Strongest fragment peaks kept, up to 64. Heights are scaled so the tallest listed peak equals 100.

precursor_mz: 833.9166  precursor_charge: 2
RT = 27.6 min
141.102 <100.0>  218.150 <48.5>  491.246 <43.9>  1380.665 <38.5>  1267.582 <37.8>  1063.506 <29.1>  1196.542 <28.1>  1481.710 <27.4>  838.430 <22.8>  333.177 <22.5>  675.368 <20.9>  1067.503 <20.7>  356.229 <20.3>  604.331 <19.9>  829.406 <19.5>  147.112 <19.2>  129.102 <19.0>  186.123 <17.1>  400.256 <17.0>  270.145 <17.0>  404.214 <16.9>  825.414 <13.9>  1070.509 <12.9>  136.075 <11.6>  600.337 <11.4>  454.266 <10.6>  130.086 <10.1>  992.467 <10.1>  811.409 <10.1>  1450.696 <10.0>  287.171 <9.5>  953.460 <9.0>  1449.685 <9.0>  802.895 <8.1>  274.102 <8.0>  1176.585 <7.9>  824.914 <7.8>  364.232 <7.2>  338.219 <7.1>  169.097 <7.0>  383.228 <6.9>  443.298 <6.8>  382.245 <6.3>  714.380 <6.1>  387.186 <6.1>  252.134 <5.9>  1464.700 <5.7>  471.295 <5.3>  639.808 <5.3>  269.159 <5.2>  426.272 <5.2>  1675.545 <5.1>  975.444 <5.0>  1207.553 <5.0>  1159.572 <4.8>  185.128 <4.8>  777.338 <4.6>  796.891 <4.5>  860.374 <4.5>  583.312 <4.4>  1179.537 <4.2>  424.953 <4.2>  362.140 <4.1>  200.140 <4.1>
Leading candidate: [Carbamidomethyl]-KTLAENDYALSADAK
Assignment confidence: more likely than not, 80%
Other possibilities: K[Carbamidomethyl]TLAENDYALSADAK (less likely, 10%)
These differ only in where the modification sits.
Fragment ions, assuming the first: {"147.112": "y1", "218.150": "y2", "333.177": "y3", "404.214": "y4", "491.246": "y5", "604.331": "y6", "675.368": "y7", "838.430": "y8", "953.460": "y9", "1067.503": "y10", "1196.542": "y11", "1267.582": "y12", "1380.665": "y13", "1481.710": "y14", "186.123": "b1", "287.171": "b2", "400.256": "b3", "471.295": "b4", "600.337": "b5", "714.380": "b6", "829.406": "b7", "992.467": "b8", "1063.506": "b9", "1176.585": "b10", "1449.685": "b13", "129.102": "y1-H2O", "130.086": "y1-NH3", "200.140": "y2-H2O", "387.186": "y4-NH3", "269.159": "b2-H2O", "270.145": "b2-NH3", "382.245": "b3-H2O", "383.228": "b3-NH3", "454.266": "b4-NH3", "583.312": "b5-NH3", "975.444": "b8-NH3", "1159.572": "b10-NH3", "443.298": "a4", "824.914": "parent-H2O(2+)", "185.128": "internal LA", "274.102": "internal SAD", "136.075": "Imm-Y", "825.414": "parent-H2O(2+) iso1", "1450.696": "b13 iso1"}

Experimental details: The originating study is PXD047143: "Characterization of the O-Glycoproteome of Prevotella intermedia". The sample comes from Prevotella intermedia ATCC 25611 = DSM 20706. The sample: strain: ATCC 25611. Proteolytic enzyme: trypsin. Instrument of acquisition: Orbitrap Fusion Lumos.